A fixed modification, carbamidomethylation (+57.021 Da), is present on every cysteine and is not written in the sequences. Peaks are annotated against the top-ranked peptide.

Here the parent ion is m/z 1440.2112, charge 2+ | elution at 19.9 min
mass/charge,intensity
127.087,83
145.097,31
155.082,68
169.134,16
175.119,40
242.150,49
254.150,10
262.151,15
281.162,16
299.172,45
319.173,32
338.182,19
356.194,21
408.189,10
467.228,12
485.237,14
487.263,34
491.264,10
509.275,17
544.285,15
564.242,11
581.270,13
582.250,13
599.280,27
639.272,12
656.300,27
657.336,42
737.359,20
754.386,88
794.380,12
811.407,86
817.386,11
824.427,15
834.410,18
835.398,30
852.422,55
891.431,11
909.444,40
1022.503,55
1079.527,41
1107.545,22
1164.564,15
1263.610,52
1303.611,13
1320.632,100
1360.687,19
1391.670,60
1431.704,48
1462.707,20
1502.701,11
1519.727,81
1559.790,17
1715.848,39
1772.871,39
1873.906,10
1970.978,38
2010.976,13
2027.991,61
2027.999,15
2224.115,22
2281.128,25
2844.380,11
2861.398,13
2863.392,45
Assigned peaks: no assignments
Rank 1: no peptide assigned
Precursor neutral mass: 2878.408 Da

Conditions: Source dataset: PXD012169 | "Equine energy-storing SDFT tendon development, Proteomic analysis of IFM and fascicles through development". The sample material stems from Equus caballus. Conditions of this sample: material: superficial digital flexor tendon fascicles. Cleaved with trypsin. MS instrument: Q Exactive.